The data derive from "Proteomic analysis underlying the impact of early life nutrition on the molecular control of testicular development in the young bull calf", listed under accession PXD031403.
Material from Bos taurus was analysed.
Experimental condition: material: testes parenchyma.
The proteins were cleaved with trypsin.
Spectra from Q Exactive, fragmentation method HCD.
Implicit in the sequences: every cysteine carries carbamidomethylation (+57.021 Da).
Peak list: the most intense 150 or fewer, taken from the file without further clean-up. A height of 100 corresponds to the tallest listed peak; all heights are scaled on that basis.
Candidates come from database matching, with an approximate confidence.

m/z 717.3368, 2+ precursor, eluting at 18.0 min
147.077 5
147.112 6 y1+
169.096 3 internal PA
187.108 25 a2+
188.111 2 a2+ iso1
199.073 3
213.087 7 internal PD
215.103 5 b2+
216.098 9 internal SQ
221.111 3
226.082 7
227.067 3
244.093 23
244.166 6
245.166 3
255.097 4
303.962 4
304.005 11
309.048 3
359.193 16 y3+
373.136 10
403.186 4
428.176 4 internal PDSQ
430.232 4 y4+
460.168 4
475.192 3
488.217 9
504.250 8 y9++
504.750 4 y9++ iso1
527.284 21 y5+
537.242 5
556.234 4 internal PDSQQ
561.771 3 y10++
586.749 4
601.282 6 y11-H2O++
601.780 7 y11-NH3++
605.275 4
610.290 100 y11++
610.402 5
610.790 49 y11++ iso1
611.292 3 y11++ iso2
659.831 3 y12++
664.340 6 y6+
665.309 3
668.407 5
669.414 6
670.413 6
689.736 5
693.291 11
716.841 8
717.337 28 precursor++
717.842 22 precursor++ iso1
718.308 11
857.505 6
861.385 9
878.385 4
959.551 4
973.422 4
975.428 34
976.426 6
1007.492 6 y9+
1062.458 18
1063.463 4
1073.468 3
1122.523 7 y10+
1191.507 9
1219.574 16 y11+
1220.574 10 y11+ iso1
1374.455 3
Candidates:
#1 DVPDSQQHPAPDK	0.99
Modified residues: none; Calculated monoisotopic mass: 1432.6583 Da; Mass error: +0.5 ppm; Bond coverage: 9 of 12; Protein's organism: Bos taurus; Residues the ladder does not order: S5-Q7, P11-D12
Probably co-isolated: NEESPASDEAEEK (2+), giving b2+ at 244.093 | b3+ at 373.136 | b4+ at 460.168 | y5+ at 605.275 | y9+ at 975.428 | y10+ at 1062.458 | y11+ at 1191.507